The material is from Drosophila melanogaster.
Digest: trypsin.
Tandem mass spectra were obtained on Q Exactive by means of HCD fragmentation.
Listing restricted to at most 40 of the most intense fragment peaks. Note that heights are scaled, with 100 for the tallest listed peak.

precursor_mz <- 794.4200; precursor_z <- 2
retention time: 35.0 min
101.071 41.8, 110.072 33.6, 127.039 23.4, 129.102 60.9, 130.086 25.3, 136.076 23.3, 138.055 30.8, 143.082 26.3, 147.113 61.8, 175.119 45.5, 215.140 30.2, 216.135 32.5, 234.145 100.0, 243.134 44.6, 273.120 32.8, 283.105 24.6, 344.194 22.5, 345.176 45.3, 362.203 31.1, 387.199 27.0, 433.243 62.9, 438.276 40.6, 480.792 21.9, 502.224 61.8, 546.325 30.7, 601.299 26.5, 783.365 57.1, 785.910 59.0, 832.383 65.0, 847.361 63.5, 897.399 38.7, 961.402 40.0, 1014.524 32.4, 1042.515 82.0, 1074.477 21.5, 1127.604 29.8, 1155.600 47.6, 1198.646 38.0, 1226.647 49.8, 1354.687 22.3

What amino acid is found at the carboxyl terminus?
Residue: lysine (K).

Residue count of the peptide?
Its length is 15 residues.

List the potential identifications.
RTEDVSSGPLLAQSK
Estimated probability: 99%

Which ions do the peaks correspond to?
* 147.113 = y1 +K
* 234.145 = y2 +S
* 362.203 = y3 +Q
* 433.243 = y4 +A
* 546.325 = y5 +L
* 387.199 = b3 +RTE
* 502.224 = b4 +D
* 601.299 = b5 +V
* 832.383 = b8 +SSG
* 1042.515 = b10 +PL
* 1155.600 = b11 +L
* 1226.647 = b12 +A
* 1354.687 = b13 +Q
* 129.102 = y1-18
* 130.086 = y1-17
* 216.135 = y2-18
* 344.194 = y3-18
* 345.176 = y3-17
* 1014.524 = a10
* 1127.604 = a11
* 1198.646 = a12
* 785.910 = precursor-17^2
* 101.071 = imm(Q)

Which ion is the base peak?
Ion: y2. m/z: 234.145. Corresponds to the last 2 residues (SK), charge 1+.

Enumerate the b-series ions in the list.
b3, b4, b5, b8, b10, b11, b12 and b13.

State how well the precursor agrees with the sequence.
theoretical_mz=794.4205; error=-0.6 ppm.

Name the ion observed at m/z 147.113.
It is y1 at m/z 147.113: the last residue (K), charge 1+.